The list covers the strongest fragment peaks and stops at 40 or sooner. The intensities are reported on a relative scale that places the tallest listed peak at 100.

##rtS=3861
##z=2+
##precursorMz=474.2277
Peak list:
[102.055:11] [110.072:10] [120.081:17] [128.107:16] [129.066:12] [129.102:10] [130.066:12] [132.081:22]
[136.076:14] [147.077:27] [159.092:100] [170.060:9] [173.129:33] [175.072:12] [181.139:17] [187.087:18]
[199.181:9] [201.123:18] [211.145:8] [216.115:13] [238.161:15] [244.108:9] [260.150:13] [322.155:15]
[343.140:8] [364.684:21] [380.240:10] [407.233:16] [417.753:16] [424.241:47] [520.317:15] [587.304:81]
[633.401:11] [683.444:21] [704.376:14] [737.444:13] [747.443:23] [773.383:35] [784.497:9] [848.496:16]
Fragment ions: 181.14 (y1 +R(+6.02)) | 238.16 (y2 +G) | 424.24 (y3 +W) | 587.30 (y4 +Y) | 773.38 (y5 +W) | 175.07 (b2 +SS) | 343.14 (b3-H2O) | 147.08 (a2) | 216.12 (internal-WG-CO) | 244.11 (internal-WG) | 136.08 (Y immonium) | 159.09 (W immonium)
Hits:
1. SSWYWGR(+6.02) (confidence 99%)
Molecular formula: C39[13C]6H56N12O11
Explained intensity: 47%
Bond coverage: 5 of 6
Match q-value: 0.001
Protein match: Adapter molecule crk (CRK, P46108)
Residues whose order the peaks leave open: none

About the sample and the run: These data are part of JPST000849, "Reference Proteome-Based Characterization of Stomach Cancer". In terms of species, the sample is from Homo sapiens. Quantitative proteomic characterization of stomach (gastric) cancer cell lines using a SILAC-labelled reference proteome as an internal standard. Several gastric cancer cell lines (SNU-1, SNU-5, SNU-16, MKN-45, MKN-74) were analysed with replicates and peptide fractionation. Conditions of this sample: strain: SNU-1; material: cells; health: stomach cancer; fraction: fraction 7. Proteins were cut into peptides with trypsin. Fragmentation was carried out by HCD, with Q Exactive as the instrument.